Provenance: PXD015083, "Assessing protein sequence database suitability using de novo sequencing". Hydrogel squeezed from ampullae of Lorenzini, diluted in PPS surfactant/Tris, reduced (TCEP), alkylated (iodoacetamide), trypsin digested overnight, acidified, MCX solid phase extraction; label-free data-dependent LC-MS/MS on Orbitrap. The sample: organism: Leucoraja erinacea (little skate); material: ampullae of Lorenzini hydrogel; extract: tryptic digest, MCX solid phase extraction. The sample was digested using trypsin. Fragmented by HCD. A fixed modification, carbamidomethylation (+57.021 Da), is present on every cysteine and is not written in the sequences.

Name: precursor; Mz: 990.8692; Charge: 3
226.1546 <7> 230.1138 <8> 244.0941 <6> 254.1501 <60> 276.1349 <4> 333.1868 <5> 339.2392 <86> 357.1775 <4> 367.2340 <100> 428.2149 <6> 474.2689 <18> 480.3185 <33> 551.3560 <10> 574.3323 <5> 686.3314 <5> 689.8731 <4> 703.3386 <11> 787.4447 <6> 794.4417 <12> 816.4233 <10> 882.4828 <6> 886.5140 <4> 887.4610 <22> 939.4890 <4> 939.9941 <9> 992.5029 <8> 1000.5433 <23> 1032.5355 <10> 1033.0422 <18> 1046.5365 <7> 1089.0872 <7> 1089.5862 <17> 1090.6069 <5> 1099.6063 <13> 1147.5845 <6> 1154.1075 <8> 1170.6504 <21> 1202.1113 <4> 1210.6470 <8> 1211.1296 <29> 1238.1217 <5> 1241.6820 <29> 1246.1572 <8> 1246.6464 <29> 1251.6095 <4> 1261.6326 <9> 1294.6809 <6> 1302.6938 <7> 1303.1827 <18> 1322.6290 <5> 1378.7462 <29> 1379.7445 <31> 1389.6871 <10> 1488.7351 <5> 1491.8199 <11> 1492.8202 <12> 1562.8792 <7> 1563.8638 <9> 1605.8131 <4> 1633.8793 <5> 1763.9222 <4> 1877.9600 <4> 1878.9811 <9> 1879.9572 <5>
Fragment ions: 703.3386 (y6) | 816.4233 (y7 +I) | 887.4610 (y8 +A) | 1000.5433 (y9 +I) | 1099.6063 (y10 +V) | 1170.6504 (y11 +A) | 1241.6820 (y12 +A) | 1378.7462 (y13 +H) | 689.8731 (y13 2+) | 1491.8199 (y14 +L) | 1562.8792 (y15 +A) | 1633.8793 (y16 +A) | 1877.9600 (y18 +DE) | 939.4890 (y18 2+) | 1032.5355 (y20 2+ +SV) | 1089.0872 (y21 2+ +L) | 1210.6470 (y23 2+ +NE) | 1246.1572 (y24 2+ +A) | 1302.6938 (y25 2+ +L) | 254.1501 (b3 +[+26.0157]-IGG) | 367.2340 (b4 +I) | 480.3185 (b5 +L) | 551.3560 (b6 +A) | 794.4417 (b8 +NE) | 1202.1113 (y23-NH3 2+) | 226.1546 (a3) | 339.2392 (a4) | 244.0941 (int NE) | 357.1775 (int NEL) | 428.2149 (int LANE) | 939.9941 (y18 2+ M+1) | 1033.0422 (y20 2+ M+1) | 1089.5862 (y21 2+ M+1) | 1379.7445 (y13 M+1) | 1492.8202 (y14 M+1)
Candidate peptides:
1. [+26.0157]-IGGILANELSVDEAALHAAVIAINEAVDR	high, 90%
Modified residues: an acetaldehyde adduct on the N-terminus; Explained intensity: 72%; Bond coverage: 18 of 28; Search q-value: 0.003; Order not shown by the fragments: I1-G3, N7-E8, S10-V11, D12-E13, N24-R29